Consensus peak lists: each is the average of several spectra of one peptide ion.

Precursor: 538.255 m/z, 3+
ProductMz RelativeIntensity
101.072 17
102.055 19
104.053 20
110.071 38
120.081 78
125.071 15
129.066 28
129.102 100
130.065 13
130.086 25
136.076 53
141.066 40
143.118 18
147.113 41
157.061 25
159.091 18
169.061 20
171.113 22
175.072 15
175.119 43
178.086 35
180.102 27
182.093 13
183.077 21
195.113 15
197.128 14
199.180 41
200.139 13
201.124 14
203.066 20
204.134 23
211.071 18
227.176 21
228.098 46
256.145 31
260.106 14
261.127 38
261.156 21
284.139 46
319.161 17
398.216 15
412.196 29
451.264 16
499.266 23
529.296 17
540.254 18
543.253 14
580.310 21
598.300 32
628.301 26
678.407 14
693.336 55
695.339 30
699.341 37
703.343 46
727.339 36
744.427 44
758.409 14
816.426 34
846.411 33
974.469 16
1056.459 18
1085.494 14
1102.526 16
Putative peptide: [Acetyl]-ANPWQQFAETHNK
Certainty: 99%
PTMs: acetylation on the N-terminus
Share of listed intensity explained: 41%
Protein's organism: Escherichia coli
Fragment matches: 129.102: y1-H2O, 120.081: imm(F), 693.336: y11(2+), 228.098: b2, 147.113: y1, 110.071: imm(H), 699.341: y6, 846.411: y7, 412.196: internal-PWQ, 628.301: y5, 130.086: y1-NH3, 499.266: y4, 261.156: y2, 102.055: imm(E), 159.091: imm(W), 211.071: b2-NH3, 540.254: internal-PWQQ, 101.072: imm(Q), 974.469: y8, 1102.526: y9, 398.216: y3, 543.253: y9-NH3(2+), 1085.494: y9-NH3

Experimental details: Sample species: Escherichia coli. MS/MS fragmentation: HCD.